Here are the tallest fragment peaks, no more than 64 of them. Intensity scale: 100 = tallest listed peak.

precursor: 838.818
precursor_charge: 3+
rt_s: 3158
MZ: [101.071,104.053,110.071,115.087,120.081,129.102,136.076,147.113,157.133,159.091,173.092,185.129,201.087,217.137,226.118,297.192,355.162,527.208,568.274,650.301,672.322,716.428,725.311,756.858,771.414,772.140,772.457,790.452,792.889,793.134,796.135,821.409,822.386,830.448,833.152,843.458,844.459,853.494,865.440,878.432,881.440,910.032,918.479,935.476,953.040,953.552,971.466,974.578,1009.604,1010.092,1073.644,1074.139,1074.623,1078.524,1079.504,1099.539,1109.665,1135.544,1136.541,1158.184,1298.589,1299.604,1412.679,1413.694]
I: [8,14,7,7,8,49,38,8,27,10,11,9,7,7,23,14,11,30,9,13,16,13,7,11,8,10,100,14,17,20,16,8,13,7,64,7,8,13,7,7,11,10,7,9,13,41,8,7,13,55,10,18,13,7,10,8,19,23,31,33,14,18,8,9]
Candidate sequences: {"EAPAKLSLWQRFLGLFGIRPSK": "fairly confident"}
Calculated mass: 2513.4271 Da | Cleavages seen: 6 of 21 | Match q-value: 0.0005 | Protein match: RNP-1 like RNA-binding protein (Amuc_0967, B2UQR4) | Observed mass: 2513.432 Da
Ions assigned: Q immonium at 101.071; F immonium at 120.081; y1-18 at 129.102; y1 at 147.113; W immonium at 159.091; a2 at 173.092; b2 at 201.087; b14-18^2 at 790.452; prec-17^3 at 833.152; y14-17^2 at 844.459; y16^2 at 953.040; y9 at 974.578; y17^2 at 1009.604; y18^2 at 1073.644; y18^2+i at 1074.139

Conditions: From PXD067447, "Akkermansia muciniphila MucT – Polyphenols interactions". Biological source: Akkermansia muciniphila ATCC BAA-835. Recorded for this sample: strain: MucT (ATCC BAA-835); material: cells; medium: basal medium; treatment: vehicle control; time: 12 h. Digest: trypsin. Mass spectrometer Orbitrap Exploris 480, fragmentation HCD.